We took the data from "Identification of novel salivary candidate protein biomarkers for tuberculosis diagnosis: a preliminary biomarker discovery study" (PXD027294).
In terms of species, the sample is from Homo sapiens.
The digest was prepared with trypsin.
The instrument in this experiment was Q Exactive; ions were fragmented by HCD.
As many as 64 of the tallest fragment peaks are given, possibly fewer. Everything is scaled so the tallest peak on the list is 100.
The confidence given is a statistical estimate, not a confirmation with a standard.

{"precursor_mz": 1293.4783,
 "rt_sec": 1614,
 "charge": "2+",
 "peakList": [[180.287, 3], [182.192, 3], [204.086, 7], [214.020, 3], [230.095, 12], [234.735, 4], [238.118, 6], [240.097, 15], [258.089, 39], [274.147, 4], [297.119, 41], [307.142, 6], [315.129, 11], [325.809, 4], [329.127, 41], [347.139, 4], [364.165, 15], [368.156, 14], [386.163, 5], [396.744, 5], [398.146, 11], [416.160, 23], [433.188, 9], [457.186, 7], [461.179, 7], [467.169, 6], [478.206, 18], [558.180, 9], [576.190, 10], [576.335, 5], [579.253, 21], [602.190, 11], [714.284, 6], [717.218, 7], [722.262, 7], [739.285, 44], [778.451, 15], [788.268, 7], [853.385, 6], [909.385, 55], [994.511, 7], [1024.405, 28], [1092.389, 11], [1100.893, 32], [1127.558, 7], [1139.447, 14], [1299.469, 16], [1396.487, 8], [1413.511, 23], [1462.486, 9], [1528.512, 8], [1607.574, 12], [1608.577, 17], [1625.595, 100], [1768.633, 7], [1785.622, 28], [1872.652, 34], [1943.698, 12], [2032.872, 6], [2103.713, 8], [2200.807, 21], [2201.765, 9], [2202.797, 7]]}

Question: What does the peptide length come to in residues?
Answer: 23 residues long.

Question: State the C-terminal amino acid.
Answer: Residue: lysine (K).

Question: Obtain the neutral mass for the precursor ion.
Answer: 2584.942 Da, obtained as 2 × (m/z − 1.00728).

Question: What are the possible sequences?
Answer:
1. EQGAPC(cam)ASC(cam)PDNC(cam)DDGLC(cam)TNGC(cam)K, confident

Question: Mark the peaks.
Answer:
| m/z | ion |
|---|---|
| 230.095 | int PC(cam)-CO |
| 240.097 | b2-H2O |
| 258.089 | int PC(cam) |
| 297.119 | b3-H2O |
| 307.142 | y2 |
| 315.129 | b3 |
| 329.127 | int APC(cam) |
| 347.139 | y3-NH3 |
| 364.165 | y3 |
| 368.156 | b4-H2O |
| 386.163 | b4 |
| 416.160 | int PC(cam)AS |
| 461.179 | y4-NH3 |
| 478.206 | y4 |
| 576.190 | int PC(cam)ASC(cam) |
| 579.253 | y5 |
| 714.284 | b7 |
| 722.262 | y6-NH3 |
| 739.285 | y6 |
| 909.385 | y8 |
| 1024.405 | y9 |
| 1092.389 | y19-NH3²⁺ |
| 1100.893 | y19²⁺ |
| 1139.447 | y10 |
| 1299.469 | y11 |
| 1396.487 | y12-NH3 |
| 1413.511 | y12 |
| 1607.574 | y14-H2O |
| 1608.577 | y14-NH3 |
| 1625.595 | y14 |
| 1785.622 | y15 |
| 1872.652 | y16 |
| 1943.698 | y17 |
| 2103.713 | y18 |
| 2200.807 | y19 |

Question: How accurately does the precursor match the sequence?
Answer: Since the calculated m/z is 1293.4745, the error works out to +2.9 ppm.

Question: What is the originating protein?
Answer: Cysteine-rich secretory protein 3 (CRISP3, P54108), residues 186 to 208.

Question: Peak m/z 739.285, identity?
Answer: mz=739.285; ion=y6; description=the last 6 residues (CTNGCK), charge 1+